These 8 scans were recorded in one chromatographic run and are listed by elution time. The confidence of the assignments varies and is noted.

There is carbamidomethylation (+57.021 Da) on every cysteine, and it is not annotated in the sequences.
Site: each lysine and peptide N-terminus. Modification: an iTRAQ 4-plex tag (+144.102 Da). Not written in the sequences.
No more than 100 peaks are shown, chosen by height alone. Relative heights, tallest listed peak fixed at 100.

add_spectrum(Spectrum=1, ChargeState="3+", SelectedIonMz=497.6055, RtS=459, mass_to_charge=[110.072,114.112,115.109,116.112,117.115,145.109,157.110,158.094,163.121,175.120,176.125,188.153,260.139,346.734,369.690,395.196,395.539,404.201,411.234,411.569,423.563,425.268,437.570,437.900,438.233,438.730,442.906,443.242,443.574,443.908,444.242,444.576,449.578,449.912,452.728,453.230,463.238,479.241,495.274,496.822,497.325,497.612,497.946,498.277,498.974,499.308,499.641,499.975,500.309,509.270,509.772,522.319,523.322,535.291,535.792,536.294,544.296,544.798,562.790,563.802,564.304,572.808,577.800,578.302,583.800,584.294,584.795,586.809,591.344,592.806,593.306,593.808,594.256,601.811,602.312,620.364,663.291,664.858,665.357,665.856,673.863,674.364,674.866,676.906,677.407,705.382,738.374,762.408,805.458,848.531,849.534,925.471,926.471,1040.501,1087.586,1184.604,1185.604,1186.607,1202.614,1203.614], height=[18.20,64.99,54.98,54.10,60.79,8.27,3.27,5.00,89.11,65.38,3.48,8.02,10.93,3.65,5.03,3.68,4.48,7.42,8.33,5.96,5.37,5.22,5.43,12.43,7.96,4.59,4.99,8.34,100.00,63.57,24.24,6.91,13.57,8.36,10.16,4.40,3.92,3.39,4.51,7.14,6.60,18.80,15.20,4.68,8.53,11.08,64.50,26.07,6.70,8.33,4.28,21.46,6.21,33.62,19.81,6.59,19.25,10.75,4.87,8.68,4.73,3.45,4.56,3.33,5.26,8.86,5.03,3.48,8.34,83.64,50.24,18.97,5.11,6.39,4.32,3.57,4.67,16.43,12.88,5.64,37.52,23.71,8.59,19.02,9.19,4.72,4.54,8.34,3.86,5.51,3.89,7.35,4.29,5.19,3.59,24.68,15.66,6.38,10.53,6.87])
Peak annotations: -
Candidate: unknown

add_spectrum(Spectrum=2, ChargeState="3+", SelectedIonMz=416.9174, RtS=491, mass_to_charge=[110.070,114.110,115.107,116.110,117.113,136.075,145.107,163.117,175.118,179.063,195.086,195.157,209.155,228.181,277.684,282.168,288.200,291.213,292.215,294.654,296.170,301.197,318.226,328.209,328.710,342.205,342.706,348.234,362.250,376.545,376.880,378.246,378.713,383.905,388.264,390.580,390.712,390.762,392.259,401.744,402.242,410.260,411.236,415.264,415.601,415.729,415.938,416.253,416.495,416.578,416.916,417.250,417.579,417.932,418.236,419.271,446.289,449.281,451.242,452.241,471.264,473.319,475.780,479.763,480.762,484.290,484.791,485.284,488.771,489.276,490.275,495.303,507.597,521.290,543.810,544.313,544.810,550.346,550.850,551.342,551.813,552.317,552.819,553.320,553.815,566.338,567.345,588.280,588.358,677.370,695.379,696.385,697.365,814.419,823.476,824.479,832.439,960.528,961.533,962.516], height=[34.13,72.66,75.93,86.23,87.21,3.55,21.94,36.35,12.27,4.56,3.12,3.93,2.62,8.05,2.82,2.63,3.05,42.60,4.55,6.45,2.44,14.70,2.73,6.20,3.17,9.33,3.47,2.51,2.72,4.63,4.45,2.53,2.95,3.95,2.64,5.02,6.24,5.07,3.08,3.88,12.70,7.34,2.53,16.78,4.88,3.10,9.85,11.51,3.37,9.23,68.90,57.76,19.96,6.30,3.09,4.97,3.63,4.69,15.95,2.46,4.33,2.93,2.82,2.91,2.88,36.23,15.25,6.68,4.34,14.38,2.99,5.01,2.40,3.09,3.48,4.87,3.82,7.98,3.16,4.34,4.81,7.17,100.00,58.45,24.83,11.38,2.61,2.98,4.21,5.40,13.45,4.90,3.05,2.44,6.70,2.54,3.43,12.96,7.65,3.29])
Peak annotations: -
Candidate: no peptide assigned

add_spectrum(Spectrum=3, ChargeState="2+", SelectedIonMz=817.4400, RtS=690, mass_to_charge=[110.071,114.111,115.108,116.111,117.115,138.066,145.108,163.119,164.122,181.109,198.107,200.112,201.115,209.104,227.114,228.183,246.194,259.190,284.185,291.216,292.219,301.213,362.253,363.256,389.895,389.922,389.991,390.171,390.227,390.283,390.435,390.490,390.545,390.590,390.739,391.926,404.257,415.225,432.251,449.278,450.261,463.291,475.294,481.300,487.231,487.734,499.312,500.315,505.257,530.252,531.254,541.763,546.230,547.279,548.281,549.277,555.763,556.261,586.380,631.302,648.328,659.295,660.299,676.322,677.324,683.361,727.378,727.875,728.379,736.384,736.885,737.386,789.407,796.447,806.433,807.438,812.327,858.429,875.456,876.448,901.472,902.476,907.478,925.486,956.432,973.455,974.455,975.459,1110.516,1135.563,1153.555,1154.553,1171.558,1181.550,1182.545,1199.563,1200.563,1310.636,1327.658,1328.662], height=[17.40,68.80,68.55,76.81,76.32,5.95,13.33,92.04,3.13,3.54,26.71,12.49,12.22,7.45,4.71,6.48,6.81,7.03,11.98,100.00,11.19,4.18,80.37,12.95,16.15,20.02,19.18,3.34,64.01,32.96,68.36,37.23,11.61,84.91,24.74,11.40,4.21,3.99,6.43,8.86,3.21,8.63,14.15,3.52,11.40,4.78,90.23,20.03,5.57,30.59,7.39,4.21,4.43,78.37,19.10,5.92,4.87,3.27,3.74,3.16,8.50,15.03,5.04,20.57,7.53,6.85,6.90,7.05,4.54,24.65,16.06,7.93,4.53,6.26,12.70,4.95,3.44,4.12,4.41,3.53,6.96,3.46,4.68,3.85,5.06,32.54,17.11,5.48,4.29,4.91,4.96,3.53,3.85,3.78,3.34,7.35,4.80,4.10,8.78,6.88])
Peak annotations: -
Candidate: not identified

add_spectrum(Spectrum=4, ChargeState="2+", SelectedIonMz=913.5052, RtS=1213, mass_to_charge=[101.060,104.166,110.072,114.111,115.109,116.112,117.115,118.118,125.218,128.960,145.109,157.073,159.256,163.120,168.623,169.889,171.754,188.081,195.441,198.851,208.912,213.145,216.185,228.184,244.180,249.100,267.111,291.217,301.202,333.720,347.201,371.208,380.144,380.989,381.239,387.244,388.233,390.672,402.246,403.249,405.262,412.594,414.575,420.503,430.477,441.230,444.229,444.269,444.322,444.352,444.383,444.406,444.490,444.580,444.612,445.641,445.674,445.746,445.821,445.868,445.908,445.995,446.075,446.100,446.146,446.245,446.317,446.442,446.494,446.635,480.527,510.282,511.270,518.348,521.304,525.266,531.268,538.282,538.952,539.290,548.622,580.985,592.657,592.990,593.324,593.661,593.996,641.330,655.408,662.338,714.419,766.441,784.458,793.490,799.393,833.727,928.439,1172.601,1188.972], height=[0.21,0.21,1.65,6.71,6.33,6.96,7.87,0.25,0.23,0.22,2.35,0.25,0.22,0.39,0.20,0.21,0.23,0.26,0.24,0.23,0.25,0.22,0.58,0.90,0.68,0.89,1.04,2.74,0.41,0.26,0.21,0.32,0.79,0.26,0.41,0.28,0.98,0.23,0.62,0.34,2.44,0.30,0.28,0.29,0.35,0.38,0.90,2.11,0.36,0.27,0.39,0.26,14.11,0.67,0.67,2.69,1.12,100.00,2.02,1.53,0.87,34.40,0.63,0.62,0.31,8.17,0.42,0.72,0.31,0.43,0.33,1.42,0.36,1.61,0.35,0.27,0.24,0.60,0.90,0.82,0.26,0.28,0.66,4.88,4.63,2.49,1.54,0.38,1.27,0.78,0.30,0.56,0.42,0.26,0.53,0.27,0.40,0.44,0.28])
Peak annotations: 291.22: y1 +K, 405.26: y2 +N, 518.35: y3 +L, 655.41: y4 +H, 784.46: y5 +E, 244.18: b1 +V, 381.24: b2 +H, 510.28: b3 +E, 641.33: b4 +M, 388.23: y2-17, 766.44: y5-18, 216.19: a1, 110.07: imm. H, 114.11: reporter ion, 115.11: reporter ion, 116.11: reporter ion, 117.12: reporter ion, 118.12: reporter ion isotope
Candidate: VHEMEKEHLNK
P(correct): 0.90
Next best: none close
Formula: C71[13C]9H132N21[15N]3O22S
Protein: Kinesin-1 heavy chain (KIF5B, P33176)

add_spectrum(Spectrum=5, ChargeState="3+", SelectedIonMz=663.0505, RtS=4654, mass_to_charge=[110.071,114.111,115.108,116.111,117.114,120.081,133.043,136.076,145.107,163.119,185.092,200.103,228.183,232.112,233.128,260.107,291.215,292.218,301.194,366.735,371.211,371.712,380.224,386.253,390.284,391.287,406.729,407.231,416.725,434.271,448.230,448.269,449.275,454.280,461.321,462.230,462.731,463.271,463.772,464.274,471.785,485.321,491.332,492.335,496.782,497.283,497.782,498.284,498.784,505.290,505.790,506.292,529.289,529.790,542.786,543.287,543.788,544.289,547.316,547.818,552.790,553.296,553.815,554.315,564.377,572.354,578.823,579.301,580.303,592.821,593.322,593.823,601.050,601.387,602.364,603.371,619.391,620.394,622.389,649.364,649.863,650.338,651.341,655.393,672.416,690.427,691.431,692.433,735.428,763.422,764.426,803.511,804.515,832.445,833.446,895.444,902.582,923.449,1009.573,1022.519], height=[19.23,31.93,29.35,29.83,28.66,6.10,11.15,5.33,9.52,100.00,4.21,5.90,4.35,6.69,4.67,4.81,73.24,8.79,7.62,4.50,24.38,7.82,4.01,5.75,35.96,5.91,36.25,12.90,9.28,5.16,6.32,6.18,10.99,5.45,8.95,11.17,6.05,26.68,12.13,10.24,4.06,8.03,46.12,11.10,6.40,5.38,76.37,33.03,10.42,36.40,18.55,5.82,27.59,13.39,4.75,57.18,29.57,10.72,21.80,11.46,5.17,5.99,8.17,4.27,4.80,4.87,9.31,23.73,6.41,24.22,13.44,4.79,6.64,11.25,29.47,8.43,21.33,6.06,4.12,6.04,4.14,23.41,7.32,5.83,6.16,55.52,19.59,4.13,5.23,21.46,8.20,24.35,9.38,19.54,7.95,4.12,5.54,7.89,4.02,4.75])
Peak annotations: -
Candidate: no confident match

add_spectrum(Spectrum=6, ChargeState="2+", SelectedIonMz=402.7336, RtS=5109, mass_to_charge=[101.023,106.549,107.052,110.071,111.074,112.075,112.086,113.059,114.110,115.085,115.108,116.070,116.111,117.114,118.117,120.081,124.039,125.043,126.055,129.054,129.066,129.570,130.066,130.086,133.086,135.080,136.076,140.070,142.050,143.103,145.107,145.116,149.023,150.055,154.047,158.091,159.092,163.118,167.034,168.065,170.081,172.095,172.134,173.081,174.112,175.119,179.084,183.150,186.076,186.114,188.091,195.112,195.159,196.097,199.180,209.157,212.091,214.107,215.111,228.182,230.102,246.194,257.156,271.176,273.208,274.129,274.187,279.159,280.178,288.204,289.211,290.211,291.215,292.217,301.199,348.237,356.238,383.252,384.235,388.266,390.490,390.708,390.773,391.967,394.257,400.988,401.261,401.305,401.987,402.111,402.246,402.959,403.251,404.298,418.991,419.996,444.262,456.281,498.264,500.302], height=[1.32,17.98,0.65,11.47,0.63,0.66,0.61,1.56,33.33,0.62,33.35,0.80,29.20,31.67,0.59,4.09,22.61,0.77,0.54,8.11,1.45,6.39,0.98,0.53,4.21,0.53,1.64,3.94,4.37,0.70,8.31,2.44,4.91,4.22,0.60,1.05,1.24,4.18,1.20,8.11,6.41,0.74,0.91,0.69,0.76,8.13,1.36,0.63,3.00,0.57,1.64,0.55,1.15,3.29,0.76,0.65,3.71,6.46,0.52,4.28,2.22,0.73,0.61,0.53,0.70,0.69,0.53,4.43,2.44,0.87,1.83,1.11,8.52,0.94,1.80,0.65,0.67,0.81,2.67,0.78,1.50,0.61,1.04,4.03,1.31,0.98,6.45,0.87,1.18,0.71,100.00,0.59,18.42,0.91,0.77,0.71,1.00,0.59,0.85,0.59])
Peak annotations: -
Candidate: unknown

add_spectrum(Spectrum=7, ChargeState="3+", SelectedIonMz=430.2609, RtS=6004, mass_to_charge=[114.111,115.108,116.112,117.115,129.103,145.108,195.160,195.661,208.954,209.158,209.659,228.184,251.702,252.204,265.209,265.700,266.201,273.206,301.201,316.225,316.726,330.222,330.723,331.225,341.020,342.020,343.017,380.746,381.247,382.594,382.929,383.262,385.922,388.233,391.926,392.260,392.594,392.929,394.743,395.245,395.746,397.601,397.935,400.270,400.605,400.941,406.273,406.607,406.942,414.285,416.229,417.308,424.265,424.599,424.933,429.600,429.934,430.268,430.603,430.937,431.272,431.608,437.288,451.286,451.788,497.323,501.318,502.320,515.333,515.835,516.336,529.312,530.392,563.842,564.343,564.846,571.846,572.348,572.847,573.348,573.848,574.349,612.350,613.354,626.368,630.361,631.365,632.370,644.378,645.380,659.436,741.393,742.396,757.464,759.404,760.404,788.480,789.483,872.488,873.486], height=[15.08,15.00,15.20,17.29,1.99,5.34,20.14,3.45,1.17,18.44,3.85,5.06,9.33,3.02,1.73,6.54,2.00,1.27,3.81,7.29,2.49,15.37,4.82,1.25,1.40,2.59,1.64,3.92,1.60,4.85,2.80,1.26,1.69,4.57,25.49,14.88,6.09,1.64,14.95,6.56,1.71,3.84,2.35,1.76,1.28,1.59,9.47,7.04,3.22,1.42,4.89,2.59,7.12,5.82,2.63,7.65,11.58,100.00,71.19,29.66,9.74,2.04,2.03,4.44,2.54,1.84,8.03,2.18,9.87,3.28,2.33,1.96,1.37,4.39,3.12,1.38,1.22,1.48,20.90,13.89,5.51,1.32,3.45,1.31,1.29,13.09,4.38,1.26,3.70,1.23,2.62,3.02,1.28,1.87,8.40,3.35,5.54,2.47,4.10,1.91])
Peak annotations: -
Candidate: no reliable match

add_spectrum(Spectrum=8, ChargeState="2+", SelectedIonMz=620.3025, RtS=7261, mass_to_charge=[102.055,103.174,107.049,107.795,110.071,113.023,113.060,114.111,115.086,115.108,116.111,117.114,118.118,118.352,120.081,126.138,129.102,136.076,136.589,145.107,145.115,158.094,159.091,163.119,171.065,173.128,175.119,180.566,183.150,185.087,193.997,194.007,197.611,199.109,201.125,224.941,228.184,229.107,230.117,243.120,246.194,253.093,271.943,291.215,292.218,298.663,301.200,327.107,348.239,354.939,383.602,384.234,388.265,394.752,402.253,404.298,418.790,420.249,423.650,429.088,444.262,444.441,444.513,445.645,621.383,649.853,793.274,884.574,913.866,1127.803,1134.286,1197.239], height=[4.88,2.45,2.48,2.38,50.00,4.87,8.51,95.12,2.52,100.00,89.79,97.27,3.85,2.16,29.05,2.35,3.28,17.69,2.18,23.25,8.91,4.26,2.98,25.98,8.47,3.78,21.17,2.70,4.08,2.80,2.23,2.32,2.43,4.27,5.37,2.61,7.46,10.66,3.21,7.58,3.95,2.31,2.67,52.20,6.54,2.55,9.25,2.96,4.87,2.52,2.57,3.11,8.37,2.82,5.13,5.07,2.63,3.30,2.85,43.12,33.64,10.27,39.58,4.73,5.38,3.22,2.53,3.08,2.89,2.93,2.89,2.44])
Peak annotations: -
Candidate: no peptide assigned

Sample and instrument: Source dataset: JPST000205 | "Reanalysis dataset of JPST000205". The biological source of the sample is Homo sapiens. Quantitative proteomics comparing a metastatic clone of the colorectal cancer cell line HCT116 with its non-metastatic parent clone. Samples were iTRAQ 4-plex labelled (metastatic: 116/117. The sample: strain: HCT116; material: cells; health: colorectal cancer; itraq mix: metastatic clone (116, 117) vs non-metastatic parent clone (114, 115). Proteins were subjected to digestion with trypsin. Acquisition was done on LTQ Orbitrap Velos.